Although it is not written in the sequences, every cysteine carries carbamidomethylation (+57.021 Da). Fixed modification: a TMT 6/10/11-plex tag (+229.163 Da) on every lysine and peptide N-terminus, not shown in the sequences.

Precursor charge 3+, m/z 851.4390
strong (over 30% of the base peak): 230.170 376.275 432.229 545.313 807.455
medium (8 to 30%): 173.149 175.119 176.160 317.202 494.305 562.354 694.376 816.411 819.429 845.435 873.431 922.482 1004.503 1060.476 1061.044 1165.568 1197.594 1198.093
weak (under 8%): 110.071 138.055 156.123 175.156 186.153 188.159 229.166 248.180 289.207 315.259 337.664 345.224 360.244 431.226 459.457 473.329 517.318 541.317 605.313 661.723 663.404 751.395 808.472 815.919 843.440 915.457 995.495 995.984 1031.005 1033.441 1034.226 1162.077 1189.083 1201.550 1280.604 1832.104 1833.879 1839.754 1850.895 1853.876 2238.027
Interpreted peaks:
y_1	376.275
y_2	562.354
y_3	663.404
y_5	807.455
y_6	922.482
y_8	1165.568
y_9	1280.604
y_10^2+	819.429
y_14^2+	1004.503
y_15^2+	1061.044
b_1	317.202
b_2	432.229
b_3	545.313
b_7	915.457
b_9^2+	694.376
b_10^2+	751.395
b_11^2+	815.919
b_12^2+	873.431
b_15^2+	995.984
y_14-H2O^2+	995.495
a_1	289.207
a_3	517.318
prec-H2O^3+	845.435
internal-PGSEKD	843.440
whole tag	230.170
ID: SDLPGSEKDNEDGSTWK
Assignment confidence: 99%
Other possibilities: none close
Modifications: only the fixed ones; Precursor error: -2.3 ppm; Matched intensity: 67%; Bonds covered: 12 of 16; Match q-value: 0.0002; Source protein: Na(+)/H(+) exchange regulatory cofactor NHE-RF2 (Nherf2, Q9JHL1); Organism: Mus musculus; Stretches of unproven order: P4-E7, G13-S14

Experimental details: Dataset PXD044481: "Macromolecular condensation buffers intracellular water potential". The biological material was derived from Mus musculus. Sample conditions: material: primary lung fibroblasts; tmt channels: control, hypoosmotic, hyperosmotic, low temperature, high temperature (duplicates) mixed in one run. Protease for the digest: trypsin. The measurements used Q Exactive as the mass spectrometer and HCD for fragmentation.